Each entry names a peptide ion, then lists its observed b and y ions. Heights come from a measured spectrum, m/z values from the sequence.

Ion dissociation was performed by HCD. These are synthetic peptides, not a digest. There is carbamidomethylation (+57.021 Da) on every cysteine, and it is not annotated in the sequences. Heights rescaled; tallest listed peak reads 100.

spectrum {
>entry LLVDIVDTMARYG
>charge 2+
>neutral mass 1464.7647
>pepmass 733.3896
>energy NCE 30
│ M/Z │ RA │ label │
│ 227.175 │ 100 │ b2 │
│ 239.103 │ 4 │ y2 │
│ 326.244 │ 12 │ b3 │
│ 395.204 │ 9 │ y3 │
│ 441.271 │ 52 │ b4 │
│ 466.241 │ 13 │ y4 │
│ 554.355 │ 12 │ b5 │
│ 597.281 │ 10 │ y5 │
│ 698.329 │ 41 │ y6 │
│ 813.356 │ 72 │ y7 │
│ 912.424 │ 100 │ y8 │
│ 1025.508 │ 33 │ y9 │
│ 1140.535 │ 72 │ y10 │
│ 1227.677 │ 3 │ b11 │
│ 1239.604 │ 62 │ y11 │
│ 1352.688 │ 4 │ y12 │
}

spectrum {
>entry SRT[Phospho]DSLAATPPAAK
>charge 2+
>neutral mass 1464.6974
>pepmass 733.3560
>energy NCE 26
│ M/Z │ RA │ label │
│ 147.113 │ 9 │ y1 │
│ 218.150 │ 6 │ y2 │
│ 244.140 │ 5 │ b2 │
│ 386.240 │ 13 │ y4 │
│ 425.154 │ 6 │ b3 │
│ 483.293 │ 100 │ y5 │
│ 540.181 │ 16 │ b4 │
│ 584.340 │ 15 │ y6 │
│ 624.785 │ 5 │ b12++ │
│ 627.213 │ 6 │ b5 │
│ 655.377 │ 8 │ y7 │
│ 726.414 │ 10 │ y8 │
│ 811.335 │ 9 │ b7 │
│ 839.499 │ 5 │ y9 │
│ 882.372 │ 14 │ b8 │
│ 926.531 │ 11 │ y10 │
│ 983.419 │ 38 │ b9 │
│ 1041.557 │ 14 │ y11 │
│ 1248.562 │ 10 │ b12 │
│ 1319.599 │ 7 │ b13 │
}

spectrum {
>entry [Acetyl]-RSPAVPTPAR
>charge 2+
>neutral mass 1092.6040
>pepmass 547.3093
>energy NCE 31
│ M/Z │ RA │ label │
│ 175.119 │ 77 │ y1 │
│ 199.119 │ 66 │ b1 │
│ 246.156 │ 1 │ y2 │
│ 271.158 │ 2 │ y5++ │
│ 277.158 │ 1 │ b5++ │
│ 286.151 │ 45 │ b2 │
│ 320.692 │ 1 │ y6++ │
│ 325.685 │ 3 │ b6++ │
│ 343.209 │ 13 │ y3 │
│ 376.208 │ 1 │ b7++ │
│ 404.737 │ 14 │ y8++ │
│ 444.257 │ 3 │ y4 │
│ 448.253 │ 4 │ y9++ │
│ 454.241 │ 7 │ b4 │
│ 460.253 │ 2 │ b9++ │
│ 541.309 │ 100 │ y5 │
│ 553.309 │ 60 │ b5 │
│ 640.378 │ 12 │ y6 │
│ 650.362 │ 13 │ b6 │
│ 711.415 │ 8 │ y7 │
│ 751.410 │ 31 │ b7 │
│ 808.468 │ 54 │ y8 │
│ 895.500 │ 42 │ y9 │
│ 919.500 │ 24 │ b9 │
}

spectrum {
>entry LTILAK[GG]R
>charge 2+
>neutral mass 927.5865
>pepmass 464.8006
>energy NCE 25
│ M/Z │ RA │ label │
│ 175.119 │ 6 │ y1 │
│ 215.139 │ 52 │ b2 │
│ 301.193 │ 4 │ y4++ │
│ 328.223 │ 11 │ b3 │
│ 357.735 │ 37 │ y5++ │
│ 408.259 │ 10 │ y6++ │
│ 417.257 │ 13 │ y2 │
│ 441.307 │ 5 │ b4 │
│ 488.294 │ 75 │ y3 │
│ 512.344 │ 1 │ b5 │
│ 601.378 │ 100 │ y4 │
│ 714.462 │ 93 │ y5 │
│ 754.482 │ 2 │ b6 │
│ 815.510 │ 24 │ y6 │
}

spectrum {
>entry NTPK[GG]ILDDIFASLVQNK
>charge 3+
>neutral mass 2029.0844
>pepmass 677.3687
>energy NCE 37
│ M/Z │ RA │ label │
│ 147.113 │ 10 │ y1 │
│ 216.098 │ 51 │ b2 │
│ 261.156 │ 63 │ y2 │
│ 301.187 │ 4 │ y5++ │
│ 389.214 │ 55 │ y3 │
│ 391.232 │ 7 │ b6++ │
│ 488.283 │ 77 │ y4 │
│ 555.289 │ 5 │ b4 │
│ 601.367 │ 32 │ y5 │
│ 668.373 │ 9 │ b5 │
│ 688.399 │ 100 │ y6 │
│ 759.436 │ 88 │ y7 │
│ 781.457 │ 5 │ b6 │
│ 896.484 │ 3 │ b7 │
│ 906.504 │ 57 │ y8 │
│ 908.004 │ 7 │ y15++ │
│ 1011.511 │ 29 │ b8 │
│ 1019.588 │ 5 │ y9 │
│ 1124.595 │ 13 │ b9 │
│ 1134.615 │ 4 │ y10 │
│ 1249.642 │ 5 │ y11 │
│ 1362.726 │ 3 │ y12 │
│ 1475.810 │ 2 │ y13 │
}

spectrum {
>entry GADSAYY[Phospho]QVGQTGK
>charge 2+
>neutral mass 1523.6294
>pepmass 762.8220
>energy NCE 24
│ M/Z │ RA │ label │
│ 129.066 │ 4 │ b2 │
│ 147.113 │ 3 │ y1 │
│ 204.134 │ 15 │ y2 │
│ 244.093 │ 12 │ b3 │
│ 305.182 │ 28 │ y3 │
│ 331.125 │ 16 │ b4 │
│ 402.162 │ 32 │ b5 │
│ 433.241 │ 9 │ y4 │
│ 490.262 │ 58 │ y5 │
│ 562.245 │ 19 │ y9++ │
│ 565.225 │ 14 │ b6 │
│ 589.330 │ 22 │ y6 │
│ 597.763 │ 15 │ y10++ │
│ 641.279 │ 24 │ y11++ │
│ 698.793 │ 13 │ y12++ │
│ 717.389 │ 24 │ y7 │
│ 734.311 │ 2 │ y13++ │
│ 808.255 │ 11 │ b7 │
│ 936.313 │ 10 │ b8 │
│ 960.419 │ 65 │ y8 │
│ 1035.382 │ 22 │ b9 │
│ 1092.403 │ 6 │ b10 │
│ 1123.482 │ 100 │ y9 │
│ 1194.519 │ 34 │ y10 │
│ 1220.462 │ 9 │ b11 │
│ 1281.551 │ 10 │ y11 │
│ 1321.510 │ 6 │ b12 │
}

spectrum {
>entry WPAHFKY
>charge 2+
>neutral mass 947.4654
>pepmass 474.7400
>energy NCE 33
│ M/Z │ RA │ label │
│ 182.081 │ 100 │ y1 │
│ 284.139 │ 8 │ b2 │
│ 297.655 │ 7 │ y4++ │
│ 310.176 │ 21 │ y2 │
│ 333.174 │ 5 │ y5++ │
│ 355.176 │ 6 │ b3 │
│ 381.700 │ 45 │ y6++ │
│ 457.245 │ 23 │ y3 │
│ 492.235 │ 7 │ b4 │
│ 639.304 │ 23 │ b5 │
│ 665.341 │ 30 │ y5 │
│ 762.393 │ 87 │ y6 │
│ 767.399 │ 5 │ b6 │
}

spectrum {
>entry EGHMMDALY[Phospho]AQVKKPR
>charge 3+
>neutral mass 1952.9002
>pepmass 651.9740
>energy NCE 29
│ M/Z │ RA │ label │
│ 175.119 │ 8 │ y1 │
│ 264.684 │ 5 │ y4++ │
│ 272.172 │ 56 │ y2 │
│ 314.219 │ 10 │ y5++ │
│ 324.130 │ 67 │ b3 │
│ 378.248 │ 5 │ y6++ │
│ 400.267 │ 30 │ y3 │
│ 413.767 │ 14 │ y7++ │
│ 455.171 │ 17 │ b4 │
│ 528.362 │ 54 │ y4 │
│ 535.281 │ 15 │ y8++ │
│ 564.698 │ 13 │ b9++ │
│ 586.211 │ 13 │ b5 │
│ 591.823 │ 21 │ y9++ │
│ 600.217 │ 5 │ b10++ │
│ 684.855 │ 60 │ y11++ │
│ 701.238 │ 8 │ b6 │
│ 750.376 │ 100 │ y12++ │
│ 755.489 │ 19 │ y6 │
│ 772.275 │ 15 │ b7 │
│ 815.896 │ 82 │ y13++ │
│ 826.526 │ 24 │ y7 │
│ 885.359 │ 21 │ b8 │
│ 1069.555 │ 14 │ y8 │
│ 1128.389 │ 6 │ b9 │
│ 1199.426 │ 5 │ b10 │
}

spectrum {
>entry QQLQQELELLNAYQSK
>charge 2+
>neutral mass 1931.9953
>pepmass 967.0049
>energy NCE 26
│ M/Z │ RA │ label │
│ 147.113 │ 7 │ y1 │
│ 234.145 │ 32 │ y2 │
│ 257.124 │ 65 │ b2 │
│ 362.203 │ 34 │ y3 │
│ 370.208 │ 52 │ b3 │
│ 498.267 │ 24 │ b4 │
│ 525.267 │ 48 │ y4 │
│ 596.304 │ 40 │ y5 │
│ 626.326 │ 12 │ b5 │
│ 710.347 │ 100 │ y6 │
│ 718.375 │ 5 │ y12++ │
│ 755.368 │ 14 │ b6 │
│ 782.404 │ 9 │ y13++ │
│ 823.431 │ 80 │ y7 │
│ 838.946 │ 6 │ y14++ │
│ 868.452 │ 12 │ b7 │
│ 902.976 │ 4 │ y15++ │
│ 936.515 │ 74 │ y8 │
│ 997.495 │ 15 │ b8 │
│ 1065.557 │ 76 │ y9 │
│ 1110.579 │ 13 │ b9 │
│ 1178.642 │ 62 │ y10 │
│ 1223.663 │ 8 │ b10 │
│ 1307.684 │ 47 │ y11 │
│ 1337.706 │ 1 │ b11 │
│ 1408.743 │ 5 │ b12 │
│ 1435.743 │ 33 │ y12 │
│ 1563.801 │ 16 │ y13 │
│ 1676.885 │ 14 │ y14 │
}

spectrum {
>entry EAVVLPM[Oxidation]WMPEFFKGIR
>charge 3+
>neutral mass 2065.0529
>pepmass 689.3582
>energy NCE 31
│ M/Z │ RA │ label │
│ 175.119 │ 5 │ y1 │
│ 201.087 │ 29 │ b2 │
│ 300.155 │ 33 │ b3 │
│ 345.224 │ 6 │ y3 │
│ 399.224 │ 13 │ b4 │
│ 473.319 │ 4 │ y4 │
│ 497.279 │ 11 │ y8++ │
│ 512.308 │ 3 │ b5 │
│ 562.800 │ 3 │ y9++ │
│ 620.388 │ 4 │ y5 │
│ 655.839 │ 7 │ y10++ │
│ 729.357 │ 10 │ y11++ │
│ 767.456 │ 6 │ y6 │
│ 777.883 │ 100 │ y12++ │
│ 834.425 │ 20 │ y13++ │
│ 883.960 │ 3 │ y14++ │
│ 896.499 │ 2 │ y7 │
│ 933.494 │ 2 │ y15++ │
│ 993.552 │ 68 │ y8 │
│ 1124.592 │ 13 │ y9 │
│ 1310.671 │ 16 │ y10 │
}

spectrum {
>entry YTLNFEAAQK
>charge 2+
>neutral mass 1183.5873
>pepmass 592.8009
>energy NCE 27
│ M/Z │ RA │ label │
│ 147.113 │ 10 │ y1 │
│ 265.118 │ 53 │ b2 │
│ 275.171 │ 10 │ y2 │
│ 346.208 │ 11 │ y3 │
│ 378.202 │ 1 │ b3 │
│ 417.246 │ 21 │ y4 │
│ 460.745 │ 10 │ y8++ │
│ 492.245 │ 6 │ b4 │
│ 511.269 │ 4 │ y9++ │
│ 546.288 │ 28 │ y5 │
│ 639.314 │ 3 │ b5 │
│ 693.357 │ 47 │ y6 │
│ 807.400 │ 80 │ y7 │
│ 839.393 │ 1 │ b7 │
│ 920.484 │ 100 │ y8 │
│ 1021.531 │ 30 │ y9 │
}

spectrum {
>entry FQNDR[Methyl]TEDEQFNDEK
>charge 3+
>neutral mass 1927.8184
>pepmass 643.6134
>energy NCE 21
│ M/Z │ RA │ label │
│ 147.113 │ 1 │ y1 │
│ 276.134 │ 12 │ b2 │
│ 390.680 │ 2 │ y6++ │
│ 453.209 │ 7 │ b7++ │
│ 505.225 │ 2 │ y4 │
│ 510.723 │ 6 │ b8++ │
│ 575.244 │ 8 │ b9++ │
│ 639.273 │ 9 │ b10++ │
│ 652.294 │ 12 │ y5 │
│ 712.807 │ 9 │ b11++ │
│ 770.332 │ 6 │ y12++ │
│ 780.352 │ 4 │ y6 │
│ 827.342 │ 100 │ b13++ │
│ 891.382 │ 12 │ y14++ │
│ 891.864 │ 7 │ b14++ │
│ 909.395 │ 3 │ y7 │
}